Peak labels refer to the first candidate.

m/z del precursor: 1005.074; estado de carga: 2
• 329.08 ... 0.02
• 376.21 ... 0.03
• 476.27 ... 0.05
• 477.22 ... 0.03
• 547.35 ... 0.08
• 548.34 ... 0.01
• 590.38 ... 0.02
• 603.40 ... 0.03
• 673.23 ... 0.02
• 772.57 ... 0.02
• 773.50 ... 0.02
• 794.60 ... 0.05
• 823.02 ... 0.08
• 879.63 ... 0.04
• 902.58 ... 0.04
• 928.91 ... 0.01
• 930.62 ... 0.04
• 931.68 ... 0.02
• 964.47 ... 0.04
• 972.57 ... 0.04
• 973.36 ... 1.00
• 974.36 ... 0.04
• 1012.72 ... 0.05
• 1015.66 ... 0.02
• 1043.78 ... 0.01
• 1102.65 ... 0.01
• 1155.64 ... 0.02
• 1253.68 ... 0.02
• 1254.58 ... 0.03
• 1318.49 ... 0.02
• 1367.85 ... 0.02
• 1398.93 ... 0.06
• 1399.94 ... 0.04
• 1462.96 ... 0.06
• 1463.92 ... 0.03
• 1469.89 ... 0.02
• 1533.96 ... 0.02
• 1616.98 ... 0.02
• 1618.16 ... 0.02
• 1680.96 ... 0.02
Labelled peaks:
- b1, 329.08
- y1, 376.21
- b2, 476.27
- b3, 547.35
- b3 13C, 548.34
- y3, 590.38
- b6, 902.58
- b8, 1102.65
- b9-H2O, 1155.64
- y11, 1462.96
- y11 13C, 1463.92
Ranking:
* (+229.16)-VFAPEEISAM(+15.99)VLTK(+229.16)	0.90
PTMs: a TMT 6/10/11-plex tag on the N-terminus, oxidation on M10 and a TMT 6/10/11-plex tag on K14; Chemical formula: C86[13C]8H155N17[15N]2O26S; Monoisotopic mass: 2008.1320 Da; Backbone bonds with an ion: 7 of 13; Residues the ladder does not order: P4-E6, I7-S8, A9-V11, L12-T13

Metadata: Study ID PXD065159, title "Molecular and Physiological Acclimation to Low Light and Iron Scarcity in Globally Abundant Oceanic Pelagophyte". Sample origin: Pelagomonas calceolata. Recorded for this sample: strain: CCMP1756; material: cells; medium: Aquil synthetic seawater; mixed conditions: iron replete, deplete and resupply at high and low light, day and night, plus pooled reference; fraction: 4. Cleaved with trypsin. Mass spectrometer: LTQ Orbitrap Velos. Fragmentation method: CID. Fragment tolerance: 0.5 m/z.